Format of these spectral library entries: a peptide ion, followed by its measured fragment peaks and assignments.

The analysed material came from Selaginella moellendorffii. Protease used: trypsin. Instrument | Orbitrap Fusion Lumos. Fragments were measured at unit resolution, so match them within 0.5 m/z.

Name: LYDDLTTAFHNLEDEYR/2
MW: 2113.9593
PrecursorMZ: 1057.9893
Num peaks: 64
582.30 202
795.10 393
796.32 282
805.39 599
824.63 185 y(6)+
853.79 260 y(14)-H2O++
857.69 170
858.79 172
859.68 191
862.73 434 y(14)++
864.69 241
909.60 243
938.77 733 y(7)+
939.76 287 y(7)+ M+1
940.82 279
947.44 239
954.45 166
957.78 241
989.53 273
1001.53 209
1004.37 229
1005.64 180
1008.85 300
1010.06 246
1011.21 197
1018.55 170
1020.50 224
1022.45 181
1027.49 206
1031.03 331
1032.11 383
1035.33 171
1037.56 291
1040.38 994
1041.20 448
1042.77 259
1044.64 217
1045.61 189
1049.13 201 parent-H2O++
1075.85 735 y(8)+
1076.84 440 y(8)+ M+1
1099.90 446
1147.03 173
1150.87 177
1165.94 247
1177.81 253 b(10)+
1178.82 195 b(10)+ M+1
1222.78 999 y(9)+
1223.88 734 y(9)+ M+1
1224.79 264
1229.83 178
1268.35 180
1276.52 371
1277.43 169
1292.97 166
1293.88 627 y(10)+
1294.92 376 y(10)+ M+1
1394.93 823 y(11)+
1395.91 495 y(11)+ M+1
1495.98 428 y(12)+
1496.99 394 y(12)+ M+1
1589.25 631
1649.09 264 b(14)+
1779.09 172
Chance of being right: 0.99

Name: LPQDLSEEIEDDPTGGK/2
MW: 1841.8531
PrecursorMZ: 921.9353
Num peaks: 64
441.35 88 y(5)-H2O+
454.45 181 b(4)+
459.33 417 y(5)+
460.43 79 y(5)+ M+1
567.44 100 b(5)+
574.49 226 y(6)+
575.44 94 y(6)+ M+1
689.52 176 y(7)+
783.60 98 b(7)+
799.22 99
800.51 82 y(8)-H2O+
808.11 166
817.09 105 y(15)++
818.46 359 y(8)+
819.46 224 y(8)+ M+1
838.90 82
857.51 97
865.77 999 y(16)++
866.58 288
870.41 82
877.78 163
879.86 109
882.91 115
884.51 127
885.49 91
886.79 103
894.57 116 b(8)-H2O+
895.55 218 b(8)-NH3+
897.02 134
900.27 83
903.91 242
904.83 394
905.80 109
906.79 102
907.85 105
909.91 82
912.52 95 b(8)+
913.47 261
931.62 235 y(9)+
932.56 103 y(9)+ M+1
1025.72 164 b(9)+
1026.66 102 b(9)+ M+1
1060.78 281 y(10)+
1061.73 115 y(10)+ M+1
1112.79 167
1138.47 80
1153.09 102
1154.76 131 b(10)+
1155.90 82 b(10)+ M+1
1189.79 241 y(11)+
1190.82 144 y(11)+ M+1
1269.83 230 b(11)+
1270.86 182 b(11)+ M+1
1271.82 94
1276.77 737 y(12)+
1277.79 506 y(12)+ M+1
1278.72 150
1384.93 433 b(12)+
1385.89 384 b(12)+ M+1
1386.81 127
1389.95 250 y(13)+
1390.92 170 y(13)+ M+1
1504.98 163 y(14)+
1505.93 125 y(14)+ M+1
Chance of being right: 0.99